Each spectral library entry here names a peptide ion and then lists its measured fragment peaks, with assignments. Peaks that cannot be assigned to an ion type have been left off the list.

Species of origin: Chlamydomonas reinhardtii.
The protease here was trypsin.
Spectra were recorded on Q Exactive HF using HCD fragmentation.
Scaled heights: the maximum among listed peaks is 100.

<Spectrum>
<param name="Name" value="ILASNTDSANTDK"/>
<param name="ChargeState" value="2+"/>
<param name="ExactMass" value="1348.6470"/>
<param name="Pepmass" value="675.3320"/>
<productMz>129.102 130.086 147.113 157.134 185.128 188.102 198.087 199.180 202.083 216.098 217.081 227.175 255.108 262.140 273.117 298.213 303.129 331.123 345.177 363.186 460.205 477.231 548.269 635.301 750.327 851.368 965.408 1052.441 1123.481</productMz>
<relInt>14 4 10 9 10 4 5 100 9 10 5 52 4 13 4 7 5 4 4 13 8 16 11 17 11 6 4 6 11</relInt>
<label>"y1-H2O" "y1-NH3" "y1" "internal LA-CO" "internal LA" "internal NT-CO" "internal NT-H2O" "a2" "internal SN" "internal NT" "internal TD" "b2" "internal ASN-H2O" "y2" "internal ASN" "b3" "internal SNT" "internal NTD" "y3-H2O" "y3" "y4-NH3" "y4" "y5" "y6" "y7" "y8" "y9" "y10" "y11"</label>
</Spectrum>
Certainty: almost certain, 99%

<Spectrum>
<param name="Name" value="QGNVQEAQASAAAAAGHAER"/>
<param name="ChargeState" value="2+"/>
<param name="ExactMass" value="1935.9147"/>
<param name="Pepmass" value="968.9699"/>
<productMz>158.092 175.119 186.087 200.103 201.086 228.133 258.107 283.103 300.129 375.198 382.171 399.195 639.272 1011.478 1082.532 1193.567 1210.578 1281.622 1410.659 1521.702</productMz>
<relInt>16 100 21 14 12 31 17 43 23 13 35 16 19 22 27 19 19 36 22 14</relInt>
<label>"a2" "y1" "b2" "internal AQ" "internal EA" "internal VQ" "internal QE" "b3-NH3" "b3" "y3" "b4-NH3" "b4" "b6-NH3" "y11" "y12" "y13-NH3" "y13" "y14" "y15" "y16-NH3"</label>
</Spectrum>
Certainty: almost certain, 99%